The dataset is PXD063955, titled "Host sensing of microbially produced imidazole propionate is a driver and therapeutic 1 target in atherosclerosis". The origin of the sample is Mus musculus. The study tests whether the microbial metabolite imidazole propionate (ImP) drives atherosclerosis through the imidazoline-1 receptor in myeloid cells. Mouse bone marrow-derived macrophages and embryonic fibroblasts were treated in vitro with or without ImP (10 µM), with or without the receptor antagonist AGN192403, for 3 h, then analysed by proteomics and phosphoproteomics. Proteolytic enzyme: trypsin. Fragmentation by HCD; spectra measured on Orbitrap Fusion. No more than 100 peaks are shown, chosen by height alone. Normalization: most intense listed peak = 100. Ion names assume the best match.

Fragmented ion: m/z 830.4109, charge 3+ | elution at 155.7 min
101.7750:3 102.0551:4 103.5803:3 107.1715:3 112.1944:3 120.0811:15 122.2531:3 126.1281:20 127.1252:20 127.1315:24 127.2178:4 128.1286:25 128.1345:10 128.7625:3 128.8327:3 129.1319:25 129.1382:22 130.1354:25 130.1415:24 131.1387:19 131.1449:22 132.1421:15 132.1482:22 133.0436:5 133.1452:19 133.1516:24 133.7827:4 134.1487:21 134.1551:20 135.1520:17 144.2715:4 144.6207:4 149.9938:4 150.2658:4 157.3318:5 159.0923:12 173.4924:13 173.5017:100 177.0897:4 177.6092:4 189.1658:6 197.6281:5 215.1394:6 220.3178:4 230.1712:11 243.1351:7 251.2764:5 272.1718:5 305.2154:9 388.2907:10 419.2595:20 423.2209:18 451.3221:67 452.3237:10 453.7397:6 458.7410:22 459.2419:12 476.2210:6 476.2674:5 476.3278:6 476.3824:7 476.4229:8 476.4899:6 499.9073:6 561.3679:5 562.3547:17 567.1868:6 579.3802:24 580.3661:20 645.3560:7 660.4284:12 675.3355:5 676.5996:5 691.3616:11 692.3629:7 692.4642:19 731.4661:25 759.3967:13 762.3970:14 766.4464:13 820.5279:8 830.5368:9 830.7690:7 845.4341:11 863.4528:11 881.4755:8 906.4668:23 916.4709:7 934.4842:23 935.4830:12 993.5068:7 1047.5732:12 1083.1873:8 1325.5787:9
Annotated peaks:
451.3221  y(1)+ +K(+304.21)
580.3661  y(2)+ +E
766.4464  y(3)+ +W
881.4755  y(4)+ +D
691.3616  b(3)+ +(+304.21)-QEE
762.3970  b(4)+ +A
863.4528  b(5)+ +T
934.4842  b(6)+ +A
1047.5732  b(7)+ +L
562.3547  y(2)-H2O+
845.4341  b(5)-H2O+
916.4709  b(6)-H2O+
102.0551  imm E
159.0923  imm W
305.2154  whole tag
126.1281  tag reporter
127.1252  tag reporter
127.1315  tag reporter
128.1286  tag reporter
128.1345  tag reporter
129.1319  tag reporter
129.1382  tag reporter
130.1354  tag reporter
130.1415  tag reporter
131.1387  tag reporter
131.1449  tag reporter
132.1421  tag reporter
132.1482  tag reporter
133.1452  tag reporter
133.1516  tag reporter
134.1487  tag reporter
134.1551  tag reporter
135.1520  tag reporter
452.3237  y(1)+ M+1
692.3629  b(3)+ M+1
935.4830  b(6)+ M+1
Candidate sequences:
1. (+304.21)-QEEATALEEDSTDWEK(+304.21): almost certain
Monoisotopic mass: 2488.2102 Da
Precursor mass error: +0.3 ppm
Explained intensity: 53%
Bond coverage: 9 of 15
Source protein: Synapse-associated protein 1 (Syap1, Q9D5V6)
Location: 317-332
Taxon: Mus musculus
Measured neutral mass: 2488.211 Da
Residues whose order the peaks leave open: Q1-E3, E8-T12
Likely co-fragmented peptide: (+304.21)-NPENFSGC(+57.02)DFAQQIQK(+304.21) (3+), giving y(2)+ 579.3802, b(3)+ 645.3560, y(3)+ 692.4642, b(4)+ 759.3967, y(4)+ 820.5279, b(5)+ 906.4668, b(6)+ 993.5068, b(9)+ 1325.5787